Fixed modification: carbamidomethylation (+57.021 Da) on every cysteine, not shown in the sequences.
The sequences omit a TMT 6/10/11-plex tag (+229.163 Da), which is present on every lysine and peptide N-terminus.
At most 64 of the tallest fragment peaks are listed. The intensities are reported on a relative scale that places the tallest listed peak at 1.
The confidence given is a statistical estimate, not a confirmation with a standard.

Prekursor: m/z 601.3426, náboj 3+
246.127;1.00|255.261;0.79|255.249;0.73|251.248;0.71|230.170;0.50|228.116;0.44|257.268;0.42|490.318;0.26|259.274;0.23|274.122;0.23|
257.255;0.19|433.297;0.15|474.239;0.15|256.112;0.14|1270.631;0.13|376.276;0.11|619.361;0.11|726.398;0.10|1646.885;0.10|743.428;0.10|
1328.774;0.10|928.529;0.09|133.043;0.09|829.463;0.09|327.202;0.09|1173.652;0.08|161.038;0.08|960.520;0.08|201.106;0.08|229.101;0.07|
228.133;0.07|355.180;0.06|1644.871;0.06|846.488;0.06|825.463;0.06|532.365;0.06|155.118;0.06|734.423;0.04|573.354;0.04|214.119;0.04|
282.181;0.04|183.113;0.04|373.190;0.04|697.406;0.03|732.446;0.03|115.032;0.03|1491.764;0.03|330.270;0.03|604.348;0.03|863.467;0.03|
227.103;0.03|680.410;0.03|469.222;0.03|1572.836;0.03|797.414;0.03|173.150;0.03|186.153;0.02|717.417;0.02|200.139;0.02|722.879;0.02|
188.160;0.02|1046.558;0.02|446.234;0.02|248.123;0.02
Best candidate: EDLRVPESDVGK [0.90]
Calculated monoisotopic mass: 1800.9987 Da; Explained intensity: 17%; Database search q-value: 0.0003; Stretches of unproven order: E1-D2, L3-R4, S8-D9
Fragment annotation:
246.127;1.00 unknown|255.261;0.79 unknown|255.249;0.73 unknown|251.248;0.71 unknown|230.170;0.50 intact tag|228.116;0.44 unknown|257.268;0.42 unknown|490.318;0.26 unknown|259.274;0.23 unknown|274.122;0.23 unknown|
257.255;0.19 unknown|433.297;0.15 y2|474.239;0.15 b2|256.112;0.14 unknown|1270.631;0.13 unknown|376.276;0.11 y1|619.361;0.11 unknown|726.398;0.10 b4-NH3|1646.885;0.10 unknown|743.428;0.10 b4|
1328.774;0.10 y10|928.529;0.09 unknown|133.043;0.09 unknown|829.463;0.09 unknown|327.202;0.09 unknown|1173.652;0.08 unknown|161.038;0.08 unknown|960.520;0.08 y7|201.106;0.08 unknown|229.101;0.07 unknown|
228.133;0.07 unknown|355.180;0.06 unknown|1644.871;0.06 unknown|846.488;0.06 unknown|825.463;0.06 b5-NH3|532.365;0.06 y3|155.118;0.06 unknown|734.423;0.04 y5|573.354;0.04 unknown|214.119;0.04 unknown|
282.181;0.04 unknown|183.113;0.04 unknown|373.190;0.04 unknown|697.406;0.03 unknown|732.446;0.03 unknown|115.032;0.03 unknown|1491.764;0.03 unknown|330.270;0.03 unknown|604.348;0.03 unknown|863.467;0.03 y6|
227.103;0.03 unknown|680.410;0.03 unknown|469.222;0.03 unknown|1572.836;0.03 unknown|797.414;0.03 unknown|173.150;0.03 unknown|186.153;0.02 unknown|717.417;0.02 unknown|200.139;0.02 unknown|722.879;0.02 unknown|
188.160;0.02 unknown|1046.558;0.02 unknown|446.234;0.02 unknown|248.123;0.02 unknown

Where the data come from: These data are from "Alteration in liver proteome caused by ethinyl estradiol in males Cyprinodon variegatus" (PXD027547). The sample analysed here came from Cyprinodon variegatus. Proteins were cut into peptides with trypsin. Instrument | LTQ Orbitrap Elite.